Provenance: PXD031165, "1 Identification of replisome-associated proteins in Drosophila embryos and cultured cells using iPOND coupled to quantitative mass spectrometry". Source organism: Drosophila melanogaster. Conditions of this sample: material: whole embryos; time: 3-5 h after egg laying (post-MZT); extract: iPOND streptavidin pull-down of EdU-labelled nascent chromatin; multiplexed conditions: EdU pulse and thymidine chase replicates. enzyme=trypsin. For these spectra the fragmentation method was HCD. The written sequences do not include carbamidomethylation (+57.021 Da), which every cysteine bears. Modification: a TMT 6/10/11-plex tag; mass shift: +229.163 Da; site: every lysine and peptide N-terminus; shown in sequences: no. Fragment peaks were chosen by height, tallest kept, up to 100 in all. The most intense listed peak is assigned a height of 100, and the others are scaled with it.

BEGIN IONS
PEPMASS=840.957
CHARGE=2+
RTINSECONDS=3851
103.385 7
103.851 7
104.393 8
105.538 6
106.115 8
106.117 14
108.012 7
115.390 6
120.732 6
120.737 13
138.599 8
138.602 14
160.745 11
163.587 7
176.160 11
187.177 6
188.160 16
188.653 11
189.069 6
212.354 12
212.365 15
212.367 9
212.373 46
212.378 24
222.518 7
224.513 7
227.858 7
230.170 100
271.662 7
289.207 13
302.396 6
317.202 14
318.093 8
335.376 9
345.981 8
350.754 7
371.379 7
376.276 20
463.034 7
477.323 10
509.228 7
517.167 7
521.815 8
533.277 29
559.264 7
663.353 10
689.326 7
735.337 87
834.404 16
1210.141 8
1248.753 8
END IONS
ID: STDSDVLQETK (0.99)
Calculated monoisotopic mass: 1679.8983 Da
Explained intensity: 42%
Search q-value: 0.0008
Protein's organism: Drosophila melanogaster
Precursor neutral mass: 1679.899 Da
Stretches of unproven order: T2-D3, S4-D5, L7-E9
Annotated peaks:
* 230.170 = whole tag
* 289.207 = a1
* 317.202 = b1
* 318.093 = int. DSD
* 376.276 = y1
* 477.323 = y2
* 533.277 = b3
* 735.337 = b5
* 834.404 = b6